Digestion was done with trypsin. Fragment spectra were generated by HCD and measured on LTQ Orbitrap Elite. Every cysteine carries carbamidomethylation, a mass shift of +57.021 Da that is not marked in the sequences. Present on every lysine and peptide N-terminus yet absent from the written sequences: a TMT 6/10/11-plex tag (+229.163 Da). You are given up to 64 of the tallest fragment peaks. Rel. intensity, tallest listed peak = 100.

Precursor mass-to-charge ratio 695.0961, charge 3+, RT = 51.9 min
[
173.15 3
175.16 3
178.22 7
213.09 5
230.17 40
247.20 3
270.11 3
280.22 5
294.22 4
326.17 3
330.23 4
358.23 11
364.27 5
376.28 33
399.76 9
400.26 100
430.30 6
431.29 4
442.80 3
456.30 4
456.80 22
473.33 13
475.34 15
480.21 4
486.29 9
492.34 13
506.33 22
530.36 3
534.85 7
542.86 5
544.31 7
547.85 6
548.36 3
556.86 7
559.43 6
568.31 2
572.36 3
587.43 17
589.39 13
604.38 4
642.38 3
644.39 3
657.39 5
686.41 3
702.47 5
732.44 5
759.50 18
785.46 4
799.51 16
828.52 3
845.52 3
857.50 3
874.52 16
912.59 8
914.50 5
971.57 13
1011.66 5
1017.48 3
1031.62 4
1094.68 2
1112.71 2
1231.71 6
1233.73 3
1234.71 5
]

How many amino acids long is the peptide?
A total of 13 residues.

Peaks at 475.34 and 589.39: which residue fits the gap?
Delta = 114.05; match: asparagine (N) (residue mass 114.04).

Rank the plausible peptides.
KPDIVTPN[+0.9840]GLNVK
Confidence in the match: firm, 99%

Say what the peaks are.
213.09 → int PD
230.17 → cleaved tag
270.11 → int PN[+0.9840]G
294.22 → b1^2+
326.17 → int PDI
376.28 → y1
400.26 → b3^2+
456.80 → b4^2+
475.34 → y2
486.29 → y7^2+
506.33 → b5^2+
547.85 → b6-H2O^2+
556.86 → b6^2+
559.43 → a1
572.36 → y3-NH3
587.43 → b1
589.39 → y3
702.47 → y4
759.50 → y5
799.51 → b3
857.50 → y6-NH3
874.52 → y6
912.59 → b4
971.57 → y7
1011.66 → b5
1112.71 → b6

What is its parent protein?
Glycogen [starch] synthase, muscle (Gys1, Q9Z1E4), residues 273 to 285.

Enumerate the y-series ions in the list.
y1, y2, y3, y4, y5, y6 and y7.

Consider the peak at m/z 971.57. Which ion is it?
Peak at m/z 971.57, assigned y7: the last 7 residues (PNGLNVK), charge 1+.